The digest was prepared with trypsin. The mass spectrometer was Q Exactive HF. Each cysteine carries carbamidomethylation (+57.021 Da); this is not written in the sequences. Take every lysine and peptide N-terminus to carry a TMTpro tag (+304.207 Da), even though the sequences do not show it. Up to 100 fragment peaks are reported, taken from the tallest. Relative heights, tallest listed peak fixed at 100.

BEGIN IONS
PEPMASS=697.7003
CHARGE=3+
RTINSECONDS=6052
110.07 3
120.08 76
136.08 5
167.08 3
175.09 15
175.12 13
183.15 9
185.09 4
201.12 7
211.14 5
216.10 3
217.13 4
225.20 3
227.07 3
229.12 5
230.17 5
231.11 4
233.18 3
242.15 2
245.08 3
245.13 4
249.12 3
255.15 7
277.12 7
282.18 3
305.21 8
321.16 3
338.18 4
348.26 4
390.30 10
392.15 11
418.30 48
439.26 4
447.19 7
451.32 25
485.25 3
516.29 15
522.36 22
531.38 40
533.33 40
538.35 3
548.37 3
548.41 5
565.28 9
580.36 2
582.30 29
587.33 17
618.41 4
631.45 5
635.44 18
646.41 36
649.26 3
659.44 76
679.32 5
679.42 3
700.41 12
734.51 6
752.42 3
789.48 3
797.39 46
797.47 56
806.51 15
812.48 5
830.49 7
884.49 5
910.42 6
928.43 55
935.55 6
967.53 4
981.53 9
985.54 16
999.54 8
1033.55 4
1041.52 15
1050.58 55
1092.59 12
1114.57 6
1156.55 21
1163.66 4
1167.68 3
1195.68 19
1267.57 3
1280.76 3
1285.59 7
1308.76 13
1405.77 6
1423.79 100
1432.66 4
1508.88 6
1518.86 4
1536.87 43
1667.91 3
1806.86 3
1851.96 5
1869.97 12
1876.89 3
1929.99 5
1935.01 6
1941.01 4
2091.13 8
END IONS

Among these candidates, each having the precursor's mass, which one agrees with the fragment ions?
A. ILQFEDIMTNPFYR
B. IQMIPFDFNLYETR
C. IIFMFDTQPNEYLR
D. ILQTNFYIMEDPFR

Select A (ILQFEDIMTNPFYR).

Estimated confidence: secure, 99%
Fragment ions: F immonium at 120.08; Y immonium at 136.08; y1 at 175.12; int DI-CO at 201.12; int TN at 216.10; int PF-CO at 217.13; int ED-H2O at 227.07; int DI at 229.12; int LQ at 242.15; int ED at 245.08; int PF at 245.13; int FE-CO at 249.12; int FE at 277.12; tag ion at 305.21; y2-NH3 at 321.16; y2 at 338.18; a1 at 390.30; int FED at 392.15; b1 at 418.30; y3 at 485.25; b2 at 531.38; y4-NH3 at 565.28; y4 at 582.30; a3 at 631.45; b3 at 659.44; y5-NH3 at 679.32; b4-NH3 at 789.48; y6 at 797.39; b4 at 806.51; y7-H2O at 910.42; y7 at 928.43; b5 at 935.55; b6-NH3 at 1033.55; y8 at 1041.52; b6 at 1050.58; y9 at 1156.55; b7 at 1163.66; y10-H2O at 1267.57; y10 at 1285.59; y11 at 1432.66